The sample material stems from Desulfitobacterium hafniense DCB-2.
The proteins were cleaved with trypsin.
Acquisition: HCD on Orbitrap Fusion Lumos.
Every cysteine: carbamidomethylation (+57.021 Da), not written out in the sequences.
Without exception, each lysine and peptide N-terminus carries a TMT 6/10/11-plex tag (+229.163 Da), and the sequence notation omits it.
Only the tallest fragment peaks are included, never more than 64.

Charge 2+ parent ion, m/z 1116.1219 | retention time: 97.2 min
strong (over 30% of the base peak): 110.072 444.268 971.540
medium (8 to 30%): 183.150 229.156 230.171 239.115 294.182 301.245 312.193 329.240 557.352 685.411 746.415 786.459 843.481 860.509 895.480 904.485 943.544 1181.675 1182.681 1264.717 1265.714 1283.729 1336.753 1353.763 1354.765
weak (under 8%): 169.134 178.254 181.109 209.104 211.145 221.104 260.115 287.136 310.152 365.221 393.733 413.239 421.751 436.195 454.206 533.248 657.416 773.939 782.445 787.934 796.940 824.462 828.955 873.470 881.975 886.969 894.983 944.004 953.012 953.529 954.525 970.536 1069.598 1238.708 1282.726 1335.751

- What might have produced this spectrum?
  VDLQTGQPLTAHTTNPVPL, probability 99%

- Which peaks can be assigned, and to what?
  y2: 229.16
b1: 329.24
b2: 444.27
b3: 557.35
b4: 685.41
b5: 786.46
b6: 843.48
b7: 971.54
b9: 1181.68
b10: 1282.73
b11: 1353.76
y2-18: 211.15
b7-18: 953.53
b10-18: 1264.72
b11-18: 1335.75
b15-18^2: 894.98
b15-17^2: 895.48
b16-17^2: 944.00
a1: 301.25
a4: 657.42
a7: 943.54
int. AH-28: 181.11
int. AH: 209.10
int. HT-18: 221.10
int. HT: 239.12
int. QTG: 287.14
int. PVP: 294.18
int. TAH: 310.15
int. PLT: 312.19
int. HTTN: 454.21
Imm-H: 110.07
intact tag: 230.17
b7-18 M+1: 954.53
b10-18 M+1: 1265.71

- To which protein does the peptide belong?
  2,3-bisphosphoglycerate-independent phosphoglycerate mutase (gpmI, B8FXW0), residues 449 to 467.